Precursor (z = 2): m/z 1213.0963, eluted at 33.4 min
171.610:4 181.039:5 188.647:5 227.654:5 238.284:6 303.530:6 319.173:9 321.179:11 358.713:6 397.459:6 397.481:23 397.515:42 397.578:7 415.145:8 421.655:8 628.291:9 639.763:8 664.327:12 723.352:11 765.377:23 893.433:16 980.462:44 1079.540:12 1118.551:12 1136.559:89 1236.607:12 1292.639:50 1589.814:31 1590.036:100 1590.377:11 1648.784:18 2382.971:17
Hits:
- LSSSSTTLNNQGVGVSGATNQTSSK, probability 90%
Formula: C96H165N31O42
Theoretical neutral mass: 2424.1728 Da
Error: +2.1 ppm
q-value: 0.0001
From protein: Putative WD-repeat protein (A0A5K4EU92)
Ion assignments: y12 1136.559, y14 1292.639, y10 980.462, y7 765.377, y17 1648.784, y9 893.433, b7 664.327, y11 1079.540, y12-H2O 1118.551, y3 321.179

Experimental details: Origin (species): Schistosoma mansoni. Proteins were subjected to digestion with trypsin.